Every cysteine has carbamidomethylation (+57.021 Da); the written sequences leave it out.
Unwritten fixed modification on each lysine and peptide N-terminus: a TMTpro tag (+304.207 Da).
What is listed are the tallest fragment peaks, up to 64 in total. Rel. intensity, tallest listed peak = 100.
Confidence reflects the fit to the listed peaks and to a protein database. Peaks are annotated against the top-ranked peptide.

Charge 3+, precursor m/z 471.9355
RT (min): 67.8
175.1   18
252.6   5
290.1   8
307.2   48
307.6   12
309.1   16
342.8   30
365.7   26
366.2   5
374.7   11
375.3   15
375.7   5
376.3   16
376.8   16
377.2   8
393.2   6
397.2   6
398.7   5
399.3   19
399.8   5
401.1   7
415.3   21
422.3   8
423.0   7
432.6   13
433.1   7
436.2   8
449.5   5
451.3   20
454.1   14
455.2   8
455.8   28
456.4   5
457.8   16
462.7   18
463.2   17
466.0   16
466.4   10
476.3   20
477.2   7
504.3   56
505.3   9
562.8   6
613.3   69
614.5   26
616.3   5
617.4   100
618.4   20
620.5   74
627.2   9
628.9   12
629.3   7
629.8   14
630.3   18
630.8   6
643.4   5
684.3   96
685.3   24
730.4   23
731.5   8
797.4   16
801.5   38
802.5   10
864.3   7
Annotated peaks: 175.1 y1 +R, 290.1 y2 +D, 476.3 y3 +W, 613.3 y4 +H, 307.2 y4(2+), 684.3 y5 +A, 342.8 y5(2+), 797.4 y6 +L, 399.3 y6(2+), 455.8 y7(2+) +L, 376.3 b1 +A, 504.3 b2 +Q, 617.4 b3 +L, 730.4 b4 +L, 365.7 b4(2+), 801.5 b5 +A, 562.8 b7(2+) +HW, 620.5 b8(2+) +D, 466.0 prec-H2O(3+), 477.2 y3 isotope, 505.3 b2 isotope, 614.5 y4 isotope, 618.4 b3 isotope, 685.3 y5 isotope, 731.5 b4 isotope, 802.5 b5 isotope
Candidate: AQLLAHWDR (99%)
PTMs: only the fixed ones; Formula: C58[13C]7H101N17[15N]2O16; Calculated monoisotopic mass: 1412.7849 Da; Precursor mass error: -0.2 ppm; Explained intensity: 68%; Backbone bonds with an ion: 8 of 8; Source protein: NACHT domain-containing protein (KY5_6371, A0A291QI41); Neutral mass: 1412.785 Da; Residues the ladder does not order: none

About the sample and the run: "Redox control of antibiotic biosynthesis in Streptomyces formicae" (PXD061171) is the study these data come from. This one is from Streptomyces formicae. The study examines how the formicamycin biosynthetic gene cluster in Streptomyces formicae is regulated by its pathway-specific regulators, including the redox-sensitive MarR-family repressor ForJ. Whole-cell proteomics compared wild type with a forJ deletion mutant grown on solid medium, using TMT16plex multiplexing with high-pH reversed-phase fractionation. Sample conditions: material: whole-cell biomass; medium: SFM agar; time: 5 days growth. Digest: trypsin. Instrument and fragmentation method: Orbitrap Eclipse, CID. Fragment tolerance: 0.5 m/z.